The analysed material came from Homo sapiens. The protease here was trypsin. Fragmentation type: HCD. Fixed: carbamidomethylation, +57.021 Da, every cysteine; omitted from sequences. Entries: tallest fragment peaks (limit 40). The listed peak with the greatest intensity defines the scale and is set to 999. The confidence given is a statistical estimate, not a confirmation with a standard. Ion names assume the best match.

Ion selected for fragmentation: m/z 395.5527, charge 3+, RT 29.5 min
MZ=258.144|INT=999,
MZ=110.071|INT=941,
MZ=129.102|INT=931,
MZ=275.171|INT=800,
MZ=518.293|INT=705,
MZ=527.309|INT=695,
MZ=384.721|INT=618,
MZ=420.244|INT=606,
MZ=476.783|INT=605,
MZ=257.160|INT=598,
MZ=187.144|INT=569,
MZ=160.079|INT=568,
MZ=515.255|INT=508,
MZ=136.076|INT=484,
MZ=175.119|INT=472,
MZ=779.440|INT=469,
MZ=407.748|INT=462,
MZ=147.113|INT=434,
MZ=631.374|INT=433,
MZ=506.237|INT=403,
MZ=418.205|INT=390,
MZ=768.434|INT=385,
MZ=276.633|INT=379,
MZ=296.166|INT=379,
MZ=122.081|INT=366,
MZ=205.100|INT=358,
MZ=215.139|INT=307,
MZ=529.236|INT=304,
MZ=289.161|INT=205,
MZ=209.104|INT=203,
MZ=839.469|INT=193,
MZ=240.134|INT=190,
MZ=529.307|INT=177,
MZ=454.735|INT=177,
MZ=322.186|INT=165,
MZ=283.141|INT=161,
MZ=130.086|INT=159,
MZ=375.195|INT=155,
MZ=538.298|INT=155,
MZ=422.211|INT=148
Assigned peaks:
y1 +K: 147.113
y2 +Q: 275.171
y4 +KD: 518.293
y5 +I: 631.374
y6 +H: 768.434
y6++: 384.721
y7 +A: 839.469
y7++: 420.244
y8++ +L: 476.783
y9++ +T: 527.309
y1-H2O: 129.102
y1-NH3: 130.086
y2-H2O: 257.160
y2-NH3: 258.144
a2: 205.100
internal TL-CO: 187.144
internal AH: 209.104
internal TL: 215.139
internal LAH: 322.186
immonium H: 110.071
Top hit: MTLAHIKDQK
Estimated confidence: almost certain, 99%
Modified residues: none
Formula: C51H89N15O15S
Backbone bonds with an ion: 8 of 9
Taxon: Homo sapiens
Neutral mass: 1183.636 Da
Order not shown by the fragments: K7-D8